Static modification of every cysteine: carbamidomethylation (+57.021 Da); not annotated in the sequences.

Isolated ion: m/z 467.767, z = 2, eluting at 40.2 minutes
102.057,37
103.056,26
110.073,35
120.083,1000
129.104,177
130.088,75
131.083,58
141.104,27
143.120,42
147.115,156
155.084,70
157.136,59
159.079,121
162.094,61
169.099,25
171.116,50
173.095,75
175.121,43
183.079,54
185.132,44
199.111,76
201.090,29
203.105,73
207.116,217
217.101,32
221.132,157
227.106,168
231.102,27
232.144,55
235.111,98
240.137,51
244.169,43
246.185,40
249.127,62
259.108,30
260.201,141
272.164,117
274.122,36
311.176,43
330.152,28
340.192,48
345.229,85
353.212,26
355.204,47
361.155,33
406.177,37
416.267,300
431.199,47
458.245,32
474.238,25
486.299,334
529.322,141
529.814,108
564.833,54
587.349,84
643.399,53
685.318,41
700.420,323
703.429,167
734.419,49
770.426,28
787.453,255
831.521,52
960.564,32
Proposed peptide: FSGNIALGR
Match probability: 0.99
Also possible: none close
PTMs: none
Calculated mass: 933.5032 Da
Matched intensity: 45%
Cleavages seen: 8 of 8
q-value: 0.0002
Order not fixed by the main ion series: none
Identified fragments: immonium F (120.083); internal-LG-CO (143.120); internal-IA-CO (157.136); internal-LG (171.116); y1 (175.121); internal-IA (185.132); a2 (207.116); b2-H2O (217.101); y2 (232.144); b2 (235.111); internal-SGN (259.108); b3-H2O (274.122); y3 (345.229); b4 (406.177); y4 (416.267); y6 (643.399); y7 (700.420); y8-NH3 (770.426); y8 (787.453)

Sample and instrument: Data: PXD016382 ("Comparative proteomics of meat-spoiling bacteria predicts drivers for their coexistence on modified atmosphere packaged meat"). The sample: material: bacterial cells; medium: meat simulation medium; time: exponential growth phase. Digested with trypsin. Fragment spectra were generated by HCD and measured on Q Exactive HF-X.